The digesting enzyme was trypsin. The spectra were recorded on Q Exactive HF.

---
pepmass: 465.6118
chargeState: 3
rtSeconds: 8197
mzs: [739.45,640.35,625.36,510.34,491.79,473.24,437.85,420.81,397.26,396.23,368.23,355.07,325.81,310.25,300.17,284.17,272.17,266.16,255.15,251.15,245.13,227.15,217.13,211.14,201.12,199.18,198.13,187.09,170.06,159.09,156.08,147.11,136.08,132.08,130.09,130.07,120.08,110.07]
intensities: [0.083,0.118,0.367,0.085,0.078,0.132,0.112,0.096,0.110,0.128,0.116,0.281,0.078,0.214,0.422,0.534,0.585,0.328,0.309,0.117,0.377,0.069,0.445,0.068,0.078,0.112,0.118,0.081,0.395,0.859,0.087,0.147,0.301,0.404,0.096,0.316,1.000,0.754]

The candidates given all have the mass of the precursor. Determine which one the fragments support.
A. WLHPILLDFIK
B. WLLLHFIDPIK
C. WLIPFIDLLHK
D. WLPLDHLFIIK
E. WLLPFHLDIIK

C, sequence WLIPFIDLLHK. How many b and y ions does each candidate match? 2 for A, 3 for B, 7 for C, 2 for D and 3 for E.

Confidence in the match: firm
Explained peaks: 110.07 -> imm(H); 120.08 -> imm(F); 130.09 -> y1-NH3; 147.11 -> y1; 159.09 -> imm(W); 211.14 -> IP internal; 217.13 -> PF-CO internal; 245.13 -> PF internal; 251.15 -> LH internal; 266.16 -> y2-H2O; 272.17 -> a2; 284.17 -> y2; 300.17 -> b2; 397.26 -> y3; 473.24 -> PFID internal; 491.79 -> y8(2+); 510.34 -> y4; 625.36 -> y5